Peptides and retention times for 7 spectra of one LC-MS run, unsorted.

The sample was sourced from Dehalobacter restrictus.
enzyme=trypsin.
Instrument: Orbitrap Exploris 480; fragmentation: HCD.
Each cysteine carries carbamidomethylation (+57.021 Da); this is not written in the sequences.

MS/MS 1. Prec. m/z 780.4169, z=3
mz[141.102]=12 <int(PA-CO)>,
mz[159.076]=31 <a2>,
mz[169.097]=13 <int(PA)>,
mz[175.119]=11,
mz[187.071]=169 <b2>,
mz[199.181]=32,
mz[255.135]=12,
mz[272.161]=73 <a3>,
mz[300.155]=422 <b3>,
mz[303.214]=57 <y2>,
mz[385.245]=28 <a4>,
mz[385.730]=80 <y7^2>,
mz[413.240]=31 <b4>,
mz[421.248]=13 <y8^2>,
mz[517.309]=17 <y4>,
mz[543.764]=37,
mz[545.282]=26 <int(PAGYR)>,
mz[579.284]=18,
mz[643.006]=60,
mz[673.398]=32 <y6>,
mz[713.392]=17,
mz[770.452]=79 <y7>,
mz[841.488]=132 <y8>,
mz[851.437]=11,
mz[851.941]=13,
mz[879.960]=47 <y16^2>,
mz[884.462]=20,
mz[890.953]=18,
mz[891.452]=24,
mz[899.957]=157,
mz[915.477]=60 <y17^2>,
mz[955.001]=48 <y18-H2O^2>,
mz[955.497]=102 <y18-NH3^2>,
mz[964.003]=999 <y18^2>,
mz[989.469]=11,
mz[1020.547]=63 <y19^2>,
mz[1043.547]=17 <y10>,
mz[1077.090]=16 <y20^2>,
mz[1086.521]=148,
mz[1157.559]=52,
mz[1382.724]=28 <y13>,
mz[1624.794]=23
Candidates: {"GEIIPAGYRPIESDAPGVVDRK": 0.99}
Eluted at 54.9 min

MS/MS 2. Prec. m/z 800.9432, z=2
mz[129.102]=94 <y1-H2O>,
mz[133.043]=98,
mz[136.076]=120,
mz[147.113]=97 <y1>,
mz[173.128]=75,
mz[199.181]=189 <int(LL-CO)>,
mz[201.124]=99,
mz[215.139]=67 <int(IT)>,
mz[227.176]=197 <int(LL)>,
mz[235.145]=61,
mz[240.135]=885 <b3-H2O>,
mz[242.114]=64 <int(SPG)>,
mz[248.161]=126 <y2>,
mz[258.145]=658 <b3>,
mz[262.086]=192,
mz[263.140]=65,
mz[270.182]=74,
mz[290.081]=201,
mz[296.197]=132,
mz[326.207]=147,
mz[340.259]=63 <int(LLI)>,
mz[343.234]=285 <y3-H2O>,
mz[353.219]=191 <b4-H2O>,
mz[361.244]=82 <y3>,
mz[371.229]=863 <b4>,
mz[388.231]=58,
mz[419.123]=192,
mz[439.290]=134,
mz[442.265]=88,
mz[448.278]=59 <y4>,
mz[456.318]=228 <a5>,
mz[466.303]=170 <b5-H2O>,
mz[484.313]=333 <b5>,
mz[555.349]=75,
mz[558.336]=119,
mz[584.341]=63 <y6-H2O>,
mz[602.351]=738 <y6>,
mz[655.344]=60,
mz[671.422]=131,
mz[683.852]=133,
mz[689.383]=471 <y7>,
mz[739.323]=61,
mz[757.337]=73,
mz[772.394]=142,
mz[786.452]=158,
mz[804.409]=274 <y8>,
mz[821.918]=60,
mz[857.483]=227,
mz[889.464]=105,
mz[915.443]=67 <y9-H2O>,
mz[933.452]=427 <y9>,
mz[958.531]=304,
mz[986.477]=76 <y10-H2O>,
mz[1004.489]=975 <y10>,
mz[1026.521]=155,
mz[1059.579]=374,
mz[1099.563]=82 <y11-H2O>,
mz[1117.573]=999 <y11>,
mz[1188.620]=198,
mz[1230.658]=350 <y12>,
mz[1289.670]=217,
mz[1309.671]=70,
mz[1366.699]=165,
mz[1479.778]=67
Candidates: {"GSLLIIAEDSPGSITK": 0.99}
Probable second peptide in the scan: ISLTETTADLAVAAAR/2 at m/z 801.94, with b2 201.124, y4 388.231, y6 558.336, y7 671.422, y9 857.483, y10 958.531, y11 1059.579, y12 1188.620, y13 1289.670
Eluted at 64.4 min

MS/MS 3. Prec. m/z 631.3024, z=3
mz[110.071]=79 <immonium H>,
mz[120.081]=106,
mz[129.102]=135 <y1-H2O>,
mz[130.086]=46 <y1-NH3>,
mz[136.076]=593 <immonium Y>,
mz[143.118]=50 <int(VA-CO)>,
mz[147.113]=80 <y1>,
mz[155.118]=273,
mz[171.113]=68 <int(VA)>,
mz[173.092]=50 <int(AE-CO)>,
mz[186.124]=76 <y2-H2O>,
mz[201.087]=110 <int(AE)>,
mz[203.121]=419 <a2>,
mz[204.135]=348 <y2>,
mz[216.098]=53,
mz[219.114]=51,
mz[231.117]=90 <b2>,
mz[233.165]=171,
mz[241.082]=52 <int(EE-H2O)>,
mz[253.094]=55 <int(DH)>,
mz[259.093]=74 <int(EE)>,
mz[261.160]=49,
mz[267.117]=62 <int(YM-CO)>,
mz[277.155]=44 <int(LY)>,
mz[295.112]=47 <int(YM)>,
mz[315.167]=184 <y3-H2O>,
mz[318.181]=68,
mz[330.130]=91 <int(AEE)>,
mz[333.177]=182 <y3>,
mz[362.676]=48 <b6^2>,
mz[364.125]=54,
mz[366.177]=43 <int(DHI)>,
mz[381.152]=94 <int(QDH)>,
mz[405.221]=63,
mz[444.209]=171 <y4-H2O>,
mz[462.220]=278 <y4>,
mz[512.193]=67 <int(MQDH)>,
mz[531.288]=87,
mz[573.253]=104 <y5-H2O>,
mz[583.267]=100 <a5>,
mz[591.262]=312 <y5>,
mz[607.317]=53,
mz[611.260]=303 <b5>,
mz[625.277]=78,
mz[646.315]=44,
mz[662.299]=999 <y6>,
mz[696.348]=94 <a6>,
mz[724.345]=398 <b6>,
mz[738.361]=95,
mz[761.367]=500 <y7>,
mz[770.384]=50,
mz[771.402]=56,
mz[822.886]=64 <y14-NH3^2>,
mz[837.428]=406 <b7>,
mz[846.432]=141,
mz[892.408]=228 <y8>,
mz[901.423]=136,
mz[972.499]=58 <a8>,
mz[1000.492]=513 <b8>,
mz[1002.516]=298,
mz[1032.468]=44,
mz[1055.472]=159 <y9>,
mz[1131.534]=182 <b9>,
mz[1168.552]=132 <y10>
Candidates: {"VMQDHILYMVAEEEGK": 0.99}
Eluted at 61.1 min

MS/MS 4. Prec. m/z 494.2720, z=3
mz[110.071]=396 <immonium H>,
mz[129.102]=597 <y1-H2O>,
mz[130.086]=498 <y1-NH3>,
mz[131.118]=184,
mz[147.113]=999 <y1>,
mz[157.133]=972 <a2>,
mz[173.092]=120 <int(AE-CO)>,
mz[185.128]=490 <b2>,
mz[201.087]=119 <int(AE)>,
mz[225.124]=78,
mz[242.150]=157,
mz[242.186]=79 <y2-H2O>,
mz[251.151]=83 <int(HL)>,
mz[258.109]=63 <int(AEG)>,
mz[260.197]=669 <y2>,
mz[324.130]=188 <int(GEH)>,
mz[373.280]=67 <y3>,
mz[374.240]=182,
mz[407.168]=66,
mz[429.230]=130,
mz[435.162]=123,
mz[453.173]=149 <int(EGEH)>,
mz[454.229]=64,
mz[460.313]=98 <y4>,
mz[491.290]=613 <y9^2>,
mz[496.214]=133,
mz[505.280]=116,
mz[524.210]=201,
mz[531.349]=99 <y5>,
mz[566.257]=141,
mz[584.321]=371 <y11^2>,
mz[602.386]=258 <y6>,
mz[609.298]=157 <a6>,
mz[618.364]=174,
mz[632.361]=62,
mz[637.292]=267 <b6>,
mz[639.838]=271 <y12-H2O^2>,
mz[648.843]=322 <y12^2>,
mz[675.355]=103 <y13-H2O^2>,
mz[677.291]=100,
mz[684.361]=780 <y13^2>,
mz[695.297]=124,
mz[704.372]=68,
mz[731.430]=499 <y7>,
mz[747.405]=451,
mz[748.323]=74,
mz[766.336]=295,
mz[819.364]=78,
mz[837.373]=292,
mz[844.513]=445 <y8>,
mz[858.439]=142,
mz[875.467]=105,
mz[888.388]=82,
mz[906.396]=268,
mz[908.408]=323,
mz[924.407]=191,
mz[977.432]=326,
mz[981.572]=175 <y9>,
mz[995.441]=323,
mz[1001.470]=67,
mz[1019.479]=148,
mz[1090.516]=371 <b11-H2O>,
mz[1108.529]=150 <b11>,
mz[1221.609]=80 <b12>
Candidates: {"IAEGEHLEAASILK": 0.99}
Eluted at 53.8 min

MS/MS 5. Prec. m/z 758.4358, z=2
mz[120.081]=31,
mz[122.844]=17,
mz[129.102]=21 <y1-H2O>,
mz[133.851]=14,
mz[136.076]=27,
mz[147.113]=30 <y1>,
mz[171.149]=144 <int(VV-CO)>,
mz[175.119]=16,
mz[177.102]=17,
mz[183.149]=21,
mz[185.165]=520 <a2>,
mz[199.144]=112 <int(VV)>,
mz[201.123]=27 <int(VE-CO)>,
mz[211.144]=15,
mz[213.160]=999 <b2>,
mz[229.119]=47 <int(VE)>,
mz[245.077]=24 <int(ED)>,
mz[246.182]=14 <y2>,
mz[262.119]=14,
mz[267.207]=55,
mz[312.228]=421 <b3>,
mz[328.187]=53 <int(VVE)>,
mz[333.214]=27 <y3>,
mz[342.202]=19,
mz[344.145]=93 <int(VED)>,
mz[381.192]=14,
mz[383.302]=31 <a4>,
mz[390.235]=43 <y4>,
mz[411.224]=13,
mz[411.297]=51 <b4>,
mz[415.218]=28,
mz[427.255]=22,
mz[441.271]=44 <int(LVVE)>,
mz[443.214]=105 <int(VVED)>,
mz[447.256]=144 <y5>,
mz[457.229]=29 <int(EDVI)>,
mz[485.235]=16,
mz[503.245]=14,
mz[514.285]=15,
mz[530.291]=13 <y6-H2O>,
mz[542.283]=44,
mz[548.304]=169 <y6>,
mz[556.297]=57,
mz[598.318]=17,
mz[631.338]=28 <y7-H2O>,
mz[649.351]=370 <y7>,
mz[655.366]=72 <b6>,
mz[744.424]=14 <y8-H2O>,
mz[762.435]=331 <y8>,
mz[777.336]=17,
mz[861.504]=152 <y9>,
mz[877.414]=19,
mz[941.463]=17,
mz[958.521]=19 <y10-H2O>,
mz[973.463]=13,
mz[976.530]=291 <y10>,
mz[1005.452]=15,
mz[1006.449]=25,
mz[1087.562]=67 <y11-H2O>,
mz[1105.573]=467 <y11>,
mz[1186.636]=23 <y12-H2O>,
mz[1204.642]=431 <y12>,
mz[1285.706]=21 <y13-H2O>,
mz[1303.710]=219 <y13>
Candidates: {"VLVVEDVITTGGSVK": 0.99}
Eluted at 62.6 min

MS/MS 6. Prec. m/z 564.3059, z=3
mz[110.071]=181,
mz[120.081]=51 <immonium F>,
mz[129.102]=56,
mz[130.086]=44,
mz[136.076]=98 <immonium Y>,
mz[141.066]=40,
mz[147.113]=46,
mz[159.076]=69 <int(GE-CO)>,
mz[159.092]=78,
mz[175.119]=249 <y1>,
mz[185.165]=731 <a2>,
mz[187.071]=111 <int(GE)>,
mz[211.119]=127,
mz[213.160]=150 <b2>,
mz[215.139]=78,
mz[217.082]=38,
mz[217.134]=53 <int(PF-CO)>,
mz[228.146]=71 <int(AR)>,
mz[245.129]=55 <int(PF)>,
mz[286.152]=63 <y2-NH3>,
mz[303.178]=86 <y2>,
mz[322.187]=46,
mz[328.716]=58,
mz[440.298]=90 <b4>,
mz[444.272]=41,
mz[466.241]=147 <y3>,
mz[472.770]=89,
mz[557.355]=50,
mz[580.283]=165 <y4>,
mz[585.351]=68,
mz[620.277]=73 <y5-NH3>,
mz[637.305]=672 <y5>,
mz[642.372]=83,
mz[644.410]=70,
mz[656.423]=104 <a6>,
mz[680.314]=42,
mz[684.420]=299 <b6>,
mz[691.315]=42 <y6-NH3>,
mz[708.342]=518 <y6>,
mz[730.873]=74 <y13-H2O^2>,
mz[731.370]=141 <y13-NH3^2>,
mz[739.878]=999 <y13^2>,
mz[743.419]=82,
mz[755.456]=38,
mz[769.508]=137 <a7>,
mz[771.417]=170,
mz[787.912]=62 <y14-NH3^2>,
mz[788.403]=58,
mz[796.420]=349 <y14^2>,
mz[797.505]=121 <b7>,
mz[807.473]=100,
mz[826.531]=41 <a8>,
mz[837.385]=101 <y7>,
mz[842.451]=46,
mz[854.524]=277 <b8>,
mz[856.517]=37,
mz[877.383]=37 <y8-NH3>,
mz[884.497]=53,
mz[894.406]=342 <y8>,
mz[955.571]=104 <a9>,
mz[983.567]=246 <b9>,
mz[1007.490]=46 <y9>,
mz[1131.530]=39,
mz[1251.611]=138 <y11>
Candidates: {"VIARPFLGEAGNYQR": 0.99}
Eluted at 53.3 min

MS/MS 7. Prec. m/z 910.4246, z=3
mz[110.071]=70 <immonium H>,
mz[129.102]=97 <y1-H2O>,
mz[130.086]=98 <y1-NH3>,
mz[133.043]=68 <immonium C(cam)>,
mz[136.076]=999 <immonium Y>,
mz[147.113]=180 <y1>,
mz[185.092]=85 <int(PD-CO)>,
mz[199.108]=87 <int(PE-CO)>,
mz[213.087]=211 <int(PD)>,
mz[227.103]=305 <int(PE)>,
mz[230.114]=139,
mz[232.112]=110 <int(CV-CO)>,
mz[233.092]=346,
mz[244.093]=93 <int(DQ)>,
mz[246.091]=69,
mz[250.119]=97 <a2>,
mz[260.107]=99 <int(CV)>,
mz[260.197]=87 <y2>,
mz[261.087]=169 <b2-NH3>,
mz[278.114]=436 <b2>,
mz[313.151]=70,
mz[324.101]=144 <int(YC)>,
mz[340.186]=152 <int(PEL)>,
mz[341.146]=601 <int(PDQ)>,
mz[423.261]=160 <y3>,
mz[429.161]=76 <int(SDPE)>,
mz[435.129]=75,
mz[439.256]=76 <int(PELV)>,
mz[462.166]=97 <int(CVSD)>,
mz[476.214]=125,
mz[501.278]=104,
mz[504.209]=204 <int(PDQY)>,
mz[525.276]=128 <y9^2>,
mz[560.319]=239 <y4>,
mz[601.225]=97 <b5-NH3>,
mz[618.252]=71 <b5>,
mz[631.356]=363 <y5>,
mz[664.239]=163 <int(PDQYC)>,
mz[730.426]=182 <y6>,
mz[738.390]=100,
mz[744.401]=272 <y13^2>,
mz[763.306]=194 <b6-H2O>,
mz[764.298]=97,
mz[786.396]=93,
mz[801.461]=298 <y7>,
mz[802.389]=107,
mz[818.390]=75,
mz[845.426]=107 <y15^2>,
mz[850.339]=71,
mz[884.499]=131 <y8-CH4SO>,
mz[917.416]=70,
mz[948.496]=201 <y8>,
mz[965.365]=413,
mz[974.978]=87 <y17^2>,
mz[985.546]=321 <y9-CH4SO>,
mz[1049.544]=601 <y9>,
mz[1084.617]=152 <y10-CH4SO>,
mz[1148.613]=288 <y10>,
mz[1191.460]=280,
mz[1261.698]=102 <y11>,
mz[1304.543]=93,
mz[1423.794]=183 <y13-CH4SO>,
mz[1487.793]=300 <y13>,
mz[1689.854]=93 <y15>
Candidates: {"YNPDQYCVSDPELVTM(ox)AVAHYLK": 0.99}
Eluted at 71.0 min